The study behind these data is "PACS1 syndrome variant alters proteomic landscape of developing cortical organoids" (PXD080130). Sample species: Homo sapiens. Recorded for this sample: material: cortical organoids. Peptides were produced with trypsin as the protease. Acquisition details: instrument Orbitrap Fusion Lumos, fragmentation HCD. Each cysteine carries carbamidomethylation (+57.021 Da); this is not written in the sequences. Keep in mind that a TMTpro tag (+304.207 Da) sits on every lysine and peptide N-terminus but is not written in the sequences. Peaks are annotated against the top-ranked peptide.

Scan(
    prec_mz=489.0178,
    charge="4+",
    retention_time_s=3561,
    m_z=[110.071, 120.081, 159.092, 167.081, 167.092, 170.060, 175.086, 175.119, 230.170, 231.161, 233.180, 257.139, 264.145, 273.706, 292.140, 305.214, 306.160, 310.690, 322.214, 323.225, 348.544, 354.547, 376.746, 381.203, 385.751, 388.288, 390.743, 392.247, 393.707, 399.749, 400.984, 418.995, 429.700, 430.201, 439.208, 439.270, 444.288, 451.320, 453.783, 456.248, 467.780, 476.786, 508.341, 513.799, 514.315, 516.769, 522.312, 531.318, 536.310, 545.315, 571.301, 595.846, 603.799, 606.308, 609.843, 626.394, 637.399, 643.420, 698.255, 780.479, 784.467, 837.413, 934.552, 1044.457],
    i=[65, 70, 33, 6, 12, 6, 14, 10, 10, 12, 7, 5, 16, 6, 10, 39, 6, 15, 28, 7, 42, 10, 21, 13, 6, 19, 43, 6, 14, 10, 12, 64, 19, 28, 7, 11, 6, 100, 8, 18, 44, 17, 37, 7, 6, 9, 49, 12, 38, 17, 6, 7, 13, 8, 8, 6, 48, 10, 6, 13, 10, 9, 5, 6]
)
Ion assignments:
451.320: y1
637.399: y2
784.467: y3
231.161: b1(2+)
516.769: b6(2+)
310.690: y2-NH3(2+)
643.420: b3-H3PO4
322.214: b3-H3PO4(2+)
780.479: b4-H3PO4
390.743: b4-H3PO4(2+)
439.270: b5-H3PO4(2+)
934.552: b6-H3PO4
467.780: b6-H3PO4(2+)
536.310: b7-H3PO4(2+)
609.843: b8-H3PO4(2+)
292.140: int(HPG)
439.208: int(PGHF)
110.071: H immonium
120.081: F immonium
159.092: W immonium
305.214: cleaved tag
Peptide candidates:
1) RLS[Phospho]HPGHFWK (prob. 99%)
Mods: phosphorylation on S3
Error: -0.5 ppm
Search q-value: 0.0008
Measured neutral mass: 1952.042 Da